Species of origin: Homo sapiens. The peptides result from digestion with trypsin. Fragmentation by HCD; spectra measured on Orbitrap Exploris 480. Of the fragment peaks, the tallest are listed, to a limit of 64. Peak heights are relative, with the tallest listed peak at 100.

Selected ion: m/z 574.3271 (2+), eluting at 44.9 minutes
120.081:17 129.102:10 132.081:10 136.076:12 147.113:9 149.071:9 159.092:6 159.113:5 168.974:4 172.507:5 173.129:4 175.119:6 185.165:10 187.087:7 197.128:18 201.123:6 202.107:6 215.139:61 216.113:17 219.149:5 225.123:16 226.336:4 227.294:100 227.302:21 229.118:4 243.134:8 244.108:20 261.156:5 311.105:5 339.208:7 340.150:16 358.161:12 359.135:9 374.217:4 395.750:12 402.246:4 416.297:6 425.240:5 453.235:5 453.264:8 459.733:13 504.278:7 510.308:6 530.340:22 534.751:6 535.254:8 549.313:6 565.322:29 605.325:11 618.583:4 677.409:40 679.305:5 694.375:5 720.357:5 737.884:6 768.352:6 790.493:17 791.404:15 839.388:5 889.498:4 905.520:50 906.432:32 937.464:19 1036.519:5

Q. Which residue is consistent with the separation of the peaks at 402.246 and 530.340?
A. The separation is 128.094, consistent with lysine (K) at residue mass 128.095.

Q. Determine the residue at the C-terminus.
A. Arginine (R)

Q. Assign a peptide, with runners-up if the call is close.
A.
#1 LEDFIKNLR - 85%
#2 LEDIFKNLR - 15%
Two adjacent residues could be the other way round.

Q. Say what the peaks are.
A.
215.14,a2
905.52,y7
565.32,p-18(2+)
530.34,y4
120.08,Imm-F
790.49,y6
225.12,b2-18
340.15,b3-18
358.16,b3
395.75,y6(2+)
453.26,y7(2+)
243.13,b2
175.12,y1
402.25,y3
Probable second peptide in the scan: GWDWTSGVNK, charge 2, m/z 575.27; its peaks: y1 147.11, b2 244.11, y2 261.16, b3 359.14, y5 504.28, y6 605.33, y7 791.40, y8 906.43